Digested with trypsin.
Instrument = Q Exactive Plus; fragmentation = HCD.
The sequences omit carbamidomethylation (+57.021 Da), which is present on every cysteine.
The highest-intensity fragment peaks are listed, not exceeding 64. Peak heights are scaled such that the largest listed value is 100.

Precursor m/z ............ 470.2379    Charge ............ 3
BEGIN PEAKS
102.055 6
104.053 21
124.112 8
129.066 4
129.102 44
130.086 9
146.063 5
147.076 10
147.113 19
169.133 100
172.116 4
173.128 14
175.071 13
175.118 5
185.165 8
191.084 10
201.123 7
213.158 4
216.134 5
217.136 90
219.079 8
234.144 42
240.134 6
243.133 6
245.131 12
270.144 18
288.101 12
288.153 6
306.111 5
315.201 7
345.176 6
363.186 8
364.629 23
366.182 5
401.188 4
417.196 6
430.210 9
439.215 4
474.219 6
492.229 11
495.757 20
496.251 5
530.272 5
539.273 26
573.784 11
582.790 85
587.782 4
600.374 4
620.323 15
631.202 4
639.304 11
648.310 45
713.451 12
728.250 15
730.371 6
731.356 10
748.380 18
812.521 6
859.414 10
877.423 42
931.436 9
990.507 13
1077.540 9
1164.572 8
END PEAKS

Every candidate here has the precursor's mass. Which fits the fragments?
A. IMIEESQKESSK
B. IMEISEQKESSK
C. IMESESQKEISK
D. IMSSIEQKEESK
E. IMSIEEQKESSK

Answer: D
Matched fragment ions of the b and y series: 6 for A, 6 for B, 6 for C, 16 for D and 8 for E.

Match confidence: confident, 99%
What each peak is:
147.113 y(1)
234.144 y(2)
363.186 y(3)
492.229 y(4)
620.323 y(5)
748.380 y(6)
877.423 y(7)
439.215 y(7)++
990.507 y(8)
495.757 y(8)++
1077.540 y(9)
539.273 y(9)++
1164.572 y(10)
582.790 y(10)++
648.310 y(11)++
245.131 b(2)
129.102 y(1)-H2O
130.086 y(1)-NH3
216.134 y(2)-H2O
345.176 y(3)-H2O
474.219 y(4)-H2O
730.371 y(6)-H2O
731.356 y(6)-NH3
366.182 y(6)-NH3++
859.414 y(7)-H2O
430.210 y(7)-H2O++
530.272 y(9)-H2O++
573.784 y(10)-H2O++
639.304 y(11)-H2O++
401.188 b(4)-H2O
217.136 a(2)
147.076 SS-CO internal
173.128 SI-CO internal
175.071 SS internal
191.084 MS-CO internal
201.123 SI internal
219.079 MS internal
243.133 IE internal
270.144 SSI-H2O internal
288.101 MSS-H2O internal
288.153 SSI internal
306.111 MSS internal
417.196 SSIE internal
102.055 Imm-E
104.053 Imm-M
Probable co-eluting peptide: KVIITAPAK, charge 2, m/z 470.81; its peaks: y(3) 315.201, y(6) 600.374, y(7) 713.451, y(8) 812.521